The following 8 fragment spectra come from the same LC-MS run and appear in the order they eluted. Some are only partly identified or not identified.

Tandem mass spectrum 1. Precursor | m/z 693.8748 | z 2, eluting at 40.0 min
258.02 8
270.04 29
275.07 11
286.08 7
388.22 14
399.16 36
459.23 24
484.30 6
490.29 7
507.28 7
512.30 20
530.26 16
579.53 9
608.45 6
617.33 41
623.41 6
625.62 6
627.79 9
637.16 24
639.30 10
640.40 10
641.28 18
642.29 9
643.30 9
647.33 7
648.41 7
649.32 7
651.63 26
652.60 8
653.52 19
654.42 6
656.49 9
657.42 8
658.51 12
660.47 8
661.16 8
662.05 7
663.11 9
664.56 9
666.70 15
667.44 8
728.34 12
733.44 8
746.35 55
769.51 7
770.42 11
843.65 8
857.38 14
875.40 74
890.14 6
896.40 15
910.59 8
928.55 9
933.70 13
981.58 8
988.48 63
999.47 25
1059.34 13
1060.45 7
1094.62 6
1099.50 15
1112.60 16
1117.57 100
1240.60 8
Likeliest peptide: LK(+27.99)ELEESAAIQK - likely, 75%; alternatively (+27.99)-LKELEESAAIQK - long shot, 15%
Positional isomers that this scan does not fully resolve.
Explained peaks (best match):
258.02 8 y2-NH3+
270.04 29 b2+
275.07 11 y2+
286.08 7 n/a
388.22 14 y3+
399.16 36 b3+
459.23 24 y4+
484.30 6 a4+
490.29 7 n/a
507.28 7 n/a
512.30 20 b4+
530.26 16 y5+
579.53 9 n/a
608.45 6 n/a
617.33 41 y6+
623.41 6 b5-H2O+
625.62 6 n/a
627.79 9 n/a
637.16 24 n/a
639.30 10 n/a
640.40 10 n/a
641.28 18 b5+
642.29 9 b5+ iso1
643.30 9 n/a
647.33 7 n/a
648.41 7 n/a
649.32 7 n/a
651.63 26 n/a
652.60 8 n/a
653.52 19 n/a
654.42 6 n/a
656.49 9 n/a
657.42 8 n/a
658.51 12 n/a
660.47 8 n/a
661.16 8 n/a
662.05 7 n/a
663.11 9 n/a
664.56 9 n/a
666.70 15 n/a
667.44 8 n/a
728.34 12 y7-H2O+
733.44 8 n/a
746.35 55 y7+
769.51 7 n/a
770.42 11 b6+
843.65 8 n/a
857.38 14 b7+
875.40 74 y8+
890.14 6 n/a
896.40 15 n/a
910.59 8 n/a
928.55 9 b8+
933.70 13 n/a
981.58 8 b9-H2O+
988.48 63 y9+
999.47 25 b9+
1059.34 13 n/a
1060.45 7 n/a
1094.62 6 b10-H2O+
1099.50 15 y10-H2O+
1112.60 16 b10+
1117.57 100 y10+
1240.60 8 b11+

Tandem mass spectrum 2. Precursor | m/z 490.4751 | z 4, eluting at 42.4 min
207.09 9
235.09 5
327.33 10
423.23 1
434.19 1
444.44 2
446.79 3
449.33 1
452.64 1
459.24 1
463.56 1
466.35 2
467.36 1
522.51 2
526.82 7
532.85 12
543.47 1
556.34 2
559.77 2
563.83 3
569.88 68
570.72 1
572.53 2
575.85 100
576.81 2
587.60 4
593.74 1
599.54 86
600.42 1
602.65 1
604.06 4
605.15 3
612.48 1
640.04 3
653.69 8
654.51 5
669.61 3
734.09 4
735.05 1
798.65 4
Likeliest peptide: YAEEEMYRPHPAFYR - near certain, 99%
Chemical formula: C90H123N23O25S
Calculated mass: 1957.8781 Da
Precursor mass error: -3.5 ppm
Order not shown by the fragments: Y7-H10, P11-R15
Explained peaks:
207.09 9 a2+
235.09 5 b2+
327.33 10 y5++
423.23 1 n/a
434.19 1 n/a
444.44 2 n/a
446.79 3 y10+++
449.33 1 n/a
452.64 1 n/a
459.24 1 n/a
463.56 1 n/a
466.35 2 n/a
467.36 1 n/a
522.51 2 n/a
526.82 7 n/a
532.85 12 y12+++
543.47 1 n/a
556.34 2 n/a
559.77 2 n/a
563.83 3 n/a
569.88 68 y13-H2O+++
570.72 1 n/a
572.53 2 n/a
575.85 100 y13+++
576.81 2 n/a
587.60 4 n/a
593.74 1 n/a
599.54 86 y14+++
600.42 1 n/a
602.65 1 n/a
604.06 4 y9++
605.15 3 n/a
612.48 1 n/a
640.04 3 n/a
653.69 8 n/a
654.51 5 n/a
669.61 3 y10++
734.09 4 y11++
735.05 1 n/a
798.65 4 y12++

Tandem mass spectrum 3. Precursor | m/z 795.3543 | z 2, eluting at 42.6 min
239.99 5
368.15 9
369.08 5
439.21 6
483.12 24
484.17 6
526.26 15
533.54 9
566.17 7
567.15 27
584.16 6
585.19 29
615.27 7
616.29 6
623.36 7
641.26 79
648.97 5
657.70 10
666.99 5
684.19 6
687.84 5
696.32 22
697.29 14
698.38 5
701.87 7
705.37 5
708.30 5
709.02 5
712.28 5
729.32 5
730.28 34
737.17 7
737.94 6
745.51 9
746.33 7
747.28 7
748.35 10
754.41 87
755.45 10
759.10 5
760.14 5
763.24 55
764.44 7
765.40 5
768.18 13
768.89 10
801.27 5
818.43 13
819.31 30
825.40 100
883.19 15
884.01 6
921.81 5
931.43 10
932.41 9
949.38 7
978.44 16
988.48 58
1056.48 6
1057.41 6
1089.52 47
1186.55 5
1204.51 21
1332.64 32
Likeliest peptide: QEQDTYALS(+27.99)SYTR - very likely, 85%; alternatively none of these - long shot, 15%
Chemical formula: C67H100N18O27
Calculated mass: 1588.7005 Da
Precursor mass error: -4.1 ppm
Order not shown by the fragments: Q1-E2, Y11-R13
Explained peaks:
239.99 5 b2-H2O+
368.15 9 b3-H2O+
369.08 5 n/a
439.21 6 y3+
483.12 24 b4-H2O+
484.17 6 n/a
526.26 15 y4+
533.54 9 n/a
566.17 7 n/a
567.15 27 n/a
584.16 6 b5-H2O+
585.19 29 b5-NH3+
615.27 7 n/a
616.29 6 n/a
623.36 7 y5-H2O+
641.26 79 y5+
648.97 5 n/a
657.70 10 n/a
666.99 5 y11++
684.19 6 n/a
687.84 5 n/a
696.32 22 n/a
697.29 14 n/a
698.38 5 n/a
701.87 7 n/a
705.37 5 n/a
708.30 5 n/a
709.02 5 n/a
712.28 5 n/a
729.32 5 n/a
730.28 34 n/a
737.17 7 n/a
737.94 6 n/a
745.51 9 n/a
746.33 7 n/a
747.28 7 b6-H2O+
748.35 10 b6-NH3+
754.41 87 y6+
755.45 10 y6+ iso1
759.10 5 n/a
760.14 5 n/a
763.24 55 n/a
764.44 7 n/a
765.40 5 n/a
768.18 13 n/a
768.89 10 n/a
801.27 5 n/a
818.43 13 b7-H2O+
819.31 30 b7-NH3+
825.40 100 y7+
883.19 15 n/a
884.01 6 n/a
921.81 5 n/a
931.43 10 b8-H2O+
932.41 9 n/a
949.38 7 b8+
978.44 16 n/a
988.48 58 y8+
1056.48 6 n/a
1057.41 6 n/a
1089.52 47 y9+
1186.55 5 y10-H2O+
1204.51 21 y10+
1332.64 32 y11+

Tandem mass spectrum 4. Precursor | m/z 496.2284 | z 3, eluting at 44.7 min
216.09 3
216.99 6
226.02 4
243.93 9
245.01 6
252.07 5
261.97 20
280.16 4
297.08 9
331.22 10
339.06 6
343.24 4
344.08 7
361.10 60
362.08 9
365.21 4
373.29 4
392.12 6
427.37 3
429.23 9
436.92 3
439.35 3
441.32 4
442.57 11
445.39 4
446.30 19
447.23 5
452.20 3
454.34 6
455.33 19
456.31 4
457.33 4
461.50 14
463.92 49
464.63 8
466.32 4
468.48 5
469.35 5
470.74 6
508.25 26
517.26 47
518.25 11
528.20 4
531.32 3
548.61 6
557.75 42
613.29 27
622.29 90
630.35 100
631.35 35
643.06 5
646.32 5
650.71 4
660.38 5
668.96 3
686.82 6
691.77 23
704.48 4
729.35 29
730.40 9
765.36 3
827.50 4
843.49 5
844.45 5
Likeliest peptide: none found

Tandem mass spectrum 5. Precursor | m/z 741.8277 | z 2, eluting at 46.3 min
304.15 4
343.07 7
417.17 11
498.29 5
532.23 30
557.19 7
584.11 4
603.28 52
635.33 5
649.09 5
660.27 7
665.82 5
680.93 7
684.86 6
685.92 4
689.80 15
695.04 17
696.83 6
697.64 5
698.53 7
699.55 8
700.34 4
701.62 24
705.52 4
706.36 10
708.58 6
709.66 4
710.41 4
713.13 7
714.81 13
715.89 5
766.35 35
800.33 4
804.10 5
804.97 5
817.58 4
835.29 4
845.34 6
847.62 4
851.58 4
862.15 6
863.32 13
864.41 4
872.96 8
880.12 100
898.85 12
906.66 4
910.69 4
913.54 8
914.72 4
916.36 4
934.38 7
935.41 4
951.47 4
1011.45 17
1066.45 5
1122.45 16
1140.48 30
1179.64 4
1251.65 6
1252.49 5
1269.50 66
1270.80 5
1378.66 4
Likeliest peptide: NVET(+27.99)MNYADIER - very likely, 90%
Chemical formula: C61H95N17O24S
Calculated mass: 1481.6457 Da
Precursor mass error: -3.2 ppm
Order not shown by the fragments: M5-N6, E11-R12
Explained peaks:
304.15 4 y2+
343.07 7 b3+
417.17 11 y3+
498.29 5 n/a
532.23 30 y4+
557.19 7 n/a
584.11 4 n/a
603.28 52 y5+
635.33 5 y10++
649.09 5 n/a
660.27 7 n/a
665.82 5 n/a
680.93 7 n/a
684.86 6 y11++
685.92 4 n/a
689.80 15 n/a
695.04 17 n/a
696.83 6 n/a
697.64 5 n/a
698.53 7 n/a
699.55 8 n/a
700.34 4 n/a
701.62 24 n/a
705.52 4 n/a
706.36 10 n/a
708.58 6 n/a
709.66 4 n/a
710.41 4 n/a
713.13 7 n/a
714.81 13 n/a
715.89 5 n/a
766.35 35 y6+
800.33 4 n/a
804.10 5 n/a
804.97 5 n/a
817.58 4 n/a
835.29 4 n/a
845.34 6 n/a
847.62 4 n/a
851.58 4 n/a
862.15 6 n/a
863.32 13 b7-NH3+ or y7-NH3+
864.41 4 n/a
872.96 8 n/a
880.12 100 b7+
898.85 12 n/a
906.66 4 n/a
910.69 4 n/a
913.54 8 n/a
914.72 4 n/a
916.36 4 n/a
934.38 7 b8-NH3+
935.41 4 b8-NH3+ iso1
951.47 4 b8+
1011.45 17 y8+
1066.45 5 b9+
1122.45 16 y9-H2O+
1140.48 30 y9+
1179.64 4 n/a
1251.65 6 n/a
1252.49 5 n/a
1269.50 66 y10+
1270.80 5 n/a
1378.66 4 n/a

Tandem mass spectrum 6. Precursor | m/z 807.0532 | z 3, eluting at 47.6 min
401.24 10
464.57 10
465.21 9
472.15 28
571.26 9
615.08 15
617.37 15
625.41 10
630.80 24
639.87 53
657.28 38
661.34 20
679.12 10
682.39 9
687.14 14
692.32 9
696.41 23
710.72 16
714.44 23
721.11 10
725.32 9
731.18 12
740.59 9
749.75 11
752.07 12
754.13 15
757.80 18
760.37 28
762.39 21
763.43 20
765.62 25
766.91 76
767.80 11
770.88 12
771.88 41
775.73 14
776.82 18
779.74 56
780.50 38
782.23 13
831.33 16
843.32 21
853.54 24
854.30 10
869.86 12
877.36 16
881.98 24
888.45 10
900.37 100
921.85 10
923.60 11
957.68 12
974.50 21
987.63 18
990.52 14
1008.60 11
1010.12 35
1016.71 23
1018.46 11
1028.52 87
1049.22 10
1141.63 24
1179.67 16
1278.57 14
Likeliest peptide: EEVKEVYMGNVIQGGEGQAPT(+27.99)R - very likely, 85%; alternatively none of these - long shot, 15%
Chemical formula: C102H163N29O37S
Calculated mass: 2418.1485 Da
Precursor mass error: -4.4 ppm
Order not shown by the fragments: E1-E5, G9-N10, G15-E16, G17-Q18, P20-R22
Explained peaks:
401.24 10 y3+
464.57 10 n/a
465.21 9 n/a
472.15 28 y4+
571.26 9 y11++
615.08 15 b5+
617.37 15 n/a
625.41 10 n/a
630.80 24 n/a
639.87 53 b11++
657.28 38 y6+
661.34 20 n/a
679.12 10 n/a
682.39 9 n/a
687.14 14 n/a
692.32 9 n/a
696.41 23 b12++ or b6-H2O+
710.72 16 n/a
714.44 23 b6+
721.11 10 n/a
725.32 9 n/a
731.18 12 n/a
740.59 9 n/a
749.75 11 n/a
752.07 12 n/a
754.13 15 n/a
757.80 18 n/a
760.37 28 b13++
762.39 21 n/a
763.43 20 n/a
765.62 25 n/a
766.91 76 n/a
767.80 11 n/a
770.88 12 n/a
771.88 41 y15++
775.73 14 n/a
776.82 18 n/a
779.74 56 n/a
780.50 38 n/a
782.23 13 n/a
831.33 16 n/a
843.32 21 y8+
853.54 24 y16++
854.30 10 n/a
869.86 12 n/a
877.36 16 b7+
881.98 24 b16++
888.45 10 n/a
900.37 100 y9+
921.85 10 n/a
923.60 11 n/a
957.68 12 n/a
974.50 21 b18++
987.63 18 n/a
990.52 14 n/a
1008.60 11 b8+
1010.12 35 b19++
1016.71 23 n/a
1018.46 11 n/a
1028.52 87 y10+
1049.22 10 n/a
1141.63 24 y11+
1179.67 16 b10+
1278.57 14 b11+

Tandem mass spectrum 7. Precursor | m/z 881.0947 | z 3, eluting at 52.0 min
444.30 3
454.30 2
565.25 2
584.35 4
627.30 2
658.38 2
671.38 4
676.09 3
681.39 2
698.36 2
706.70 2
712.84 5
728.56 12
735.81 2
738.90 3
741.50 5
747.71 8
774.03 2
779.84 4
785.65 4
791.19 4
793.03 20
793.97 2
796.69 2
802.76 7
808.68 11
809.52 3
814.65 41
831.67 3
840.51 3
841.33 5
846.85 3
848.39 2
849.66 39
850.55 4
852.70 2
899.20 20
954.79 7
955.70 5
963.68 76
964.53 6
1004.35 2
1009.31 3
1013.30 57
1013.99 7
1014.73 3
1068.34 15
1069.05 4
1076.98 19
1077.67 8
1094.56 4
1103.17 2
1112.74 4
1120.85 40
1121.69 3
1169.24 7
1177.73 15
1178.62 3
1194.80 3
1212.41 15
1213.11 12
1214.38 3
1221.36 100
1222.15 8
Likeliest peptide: SISNSQVEVLENC(+71.04)GHSVVMERPR - likely, 70%; alternatively none of these - long shot, 30%
Explained peaks:
444.30 3 n/a
454.30 2 n/a
565.25 2 n/a
584.35 4 n/a
627.30 2 n/a
658.38 2 n/a
671.38 4 n/a
676.09 3 n/a
681.39 2 n/a
698.36 2 n/a
706.70 2 n/a
712.84 5 n/a
728.56 12 y12++
735.81 2 n/a
738.90 3 n/a
741.50 5 n/a
747.71 8 n/a
774.03 2 n/a
779.84 4 n/a
785.65 4 n/a
791.19 4 n/a
793.03 20 y13++
793.97 2 n/a
796.69 2 n/a
802.76 7 n/a
808.68 11 n/a
809.52 3 n/a
814.65 41 y21+++
831.67 3 n/a
840.51 3 n/a
841.33 5 n/a
846.85 3 n/a
848.39 2 n/a
849.66 39 y14++
850.55 4 n/a
852.70 2 n/a
899.20 20 y15++
954.79 7 n/a
955.70 5 n/a
963.68 76 y16++
964.53 6 n/a
1004.35 2 n/a
1009.31 3 n/a
1013.30 57 y17++
1013.99 7 n/a
1014.73 3 n/a
1068.34 15 y18-H2O++ or y18-NH3++
1069.05 4 n/a
1076.98 19 y18++
1077.67 8 n/a
1094.56 4 n/a
1103.17 2 n/a
1112.74 4 n/a
1120.85 40 y19++
1121.69 3 n/a
1169.24 7 n/a
1177.73 15 y20++
1178.62 3 n/a
1194.80 3 n/a
1212.41 15 y21-H2O++ or y21-NH3++
1213.11 12 n/a
1214.38 3 n/a
1221.36 100 y21++
1222.15 8 n/a

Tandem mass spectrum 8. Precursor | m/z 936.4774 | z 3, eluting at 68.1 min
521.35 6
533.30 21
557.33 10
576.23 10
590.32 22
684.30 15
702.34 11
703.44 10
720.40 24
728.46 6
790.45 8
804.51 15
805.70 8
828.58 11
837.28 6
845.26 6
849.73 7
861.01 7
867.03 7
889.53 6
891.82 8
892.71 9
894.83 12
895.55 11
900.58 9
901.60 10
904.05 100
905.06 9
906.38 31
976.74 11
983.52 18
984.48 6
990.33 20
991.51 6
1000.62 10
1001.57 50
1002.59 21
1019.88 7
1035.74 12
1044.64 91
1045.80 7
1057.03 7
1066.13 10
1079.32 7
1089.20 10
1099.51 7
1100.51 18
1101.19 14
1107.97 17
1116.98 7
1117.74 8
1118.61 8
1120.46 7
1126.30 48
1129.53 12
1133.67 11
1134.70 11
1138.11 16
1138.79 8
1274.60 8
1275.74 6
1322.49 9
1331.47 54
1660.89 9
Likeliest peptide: TTAPSVYPLAPVC(+57.02)GGTTGSSVTLGC(+71.04)LVK - toss-up, 40%; alternatively none of these - toss-up, 60%
Explained peaks:
521.35 6 n/a
533.30 21 y4+
557.33 10 b6+
576.23 10 n/a
590.32 22 y5+
684.30 15 n/a
702.34 11 b7-H2O+
703.44 10 y6+
720.40 24 b7+
728.46 6 n/a
790.45 8 n/a
804.51 15 y7+
805.70 8 y7+ iso1
828.58 11 b17-H2O++
837.28 6 b17++
845.26 6 n/a
849.73 7 n/a
861.01 7 n/a
867.03 7 n/a
889.53 6 n/a
891.82 8 n/a
892.71 9 n/a
894.83 12 n/a
895.55 11 n/a
900.58 9 b19-H2O++
901.60 10 n/a
904.05 100 y18++
905.06 9 n/a
906.38 31 n/a
976.74 11 n/a
983.52 18 b10-H2O+
984.48 6 b10-H2O+ iso1
990.33 20 n/a
991.51 6 n/a
1000.62 10 n/a
1001.57 50 b10+
1002.59 21 n/a
1019.88 7 n/a
1035.74 12 y21-H2O++
1044.64 91 y21++
1045.80 7 n/a
1057.03 7 n/a
1066.13 10 n/a
1079.32 7 n/a
1089.20 10 n/a
1099.51 7 n/a
1100.51 18 b23-H2O++
1101.19 14 n/a
1107.97 17 n/a
1116.98 7 y22-H2O++
1117.74 8 n/a
1118.61 8 n/a
1120.46 7 n/a
1126.30 48 y22++
1129.53 12 n/a
1133.67 11 n/a
1134.70 11 n/a
1138.11 16 b24++
1138.79 8 n/a
1274.60 8 n/a
1275.74 6 n/a
1322.49 9 n/a
1331.47 54 b27++
1660.89 9 n/a

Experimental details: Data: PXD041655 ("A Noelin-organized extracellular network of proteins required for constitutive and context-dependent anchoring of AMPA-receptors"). The study's record names Mus musculus and Rattus norvegicus. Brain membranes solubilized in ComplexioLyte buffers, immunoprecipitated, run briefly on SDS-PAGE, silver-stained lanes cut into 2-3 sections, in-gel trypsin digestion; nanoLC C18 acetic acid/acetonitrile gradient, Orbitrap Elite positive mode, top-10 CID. Sample details: method: Orbitrap Elite, nanoLC-MS/MS, CID top-10, positive; genotype: wild type; treatment: affinity purification with anti-GluA1-4 antibody mix. Proteolysis: trypsin. Note that fragmentation was by CID. Fragment tolerance: 0.5 m/z.